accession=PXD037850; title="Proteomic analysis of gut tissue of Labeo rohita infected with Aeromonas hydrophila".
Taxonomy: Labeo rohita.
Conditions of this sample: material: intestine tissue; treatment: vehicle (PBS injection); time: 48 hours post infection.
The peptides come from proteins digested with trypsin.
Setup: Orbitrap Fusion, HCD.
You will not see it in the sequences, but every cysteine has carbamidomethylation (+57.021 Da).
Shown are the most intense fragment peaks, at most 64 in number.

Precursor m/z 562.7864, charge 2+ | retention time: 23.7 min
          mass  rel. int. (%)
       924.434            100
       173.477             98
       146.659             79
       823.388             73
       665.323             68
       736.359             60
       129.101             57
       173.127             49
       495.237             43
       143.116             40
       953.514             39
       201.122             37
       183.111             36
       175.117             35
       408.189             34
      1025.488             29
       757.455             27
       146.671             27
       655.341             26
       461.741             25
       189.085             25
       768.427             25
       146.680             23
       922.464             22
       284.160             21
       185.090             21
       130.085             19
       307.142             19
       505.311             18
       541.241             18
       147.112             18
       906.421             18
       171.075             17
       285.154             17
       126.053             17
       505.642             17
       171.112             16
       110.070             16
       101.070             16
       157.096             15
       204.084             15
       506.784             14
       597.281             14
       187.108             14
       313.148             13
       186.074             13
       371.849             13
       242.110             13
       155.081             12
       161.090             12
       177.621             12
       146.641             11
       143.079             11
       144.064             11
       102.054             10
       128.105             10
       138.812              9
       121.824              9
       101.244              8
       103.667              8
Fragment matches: y1 at 147.112; y2 at 307.142; y3 at 408.189; y6 at 665.323; y7 at 736.359; y8 at 823.388; y9 at 924.434; y10 at 1025.488; b2 at 201.122; y1-H2O at 129.101; y1-NH3 at 130.085; y9-H2O at 906.421; b2-H2O at 183.111; b3-H2O at 284.160; a2 at 173.127
Shortlist:
  VTTSAGTVTCK: confident, 99%
PTMs: only the fixed ones; Formula: C45H81N13O18S; Monoisotopic mass: 1123.5543 Da; Error: +3.5 ppm; Share of listed intensity explained: 40%; Bond coverage: 8 of 10; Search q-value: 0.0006; Measured neutral mass: 1123.558 Da; Order taken from the database: G6-V8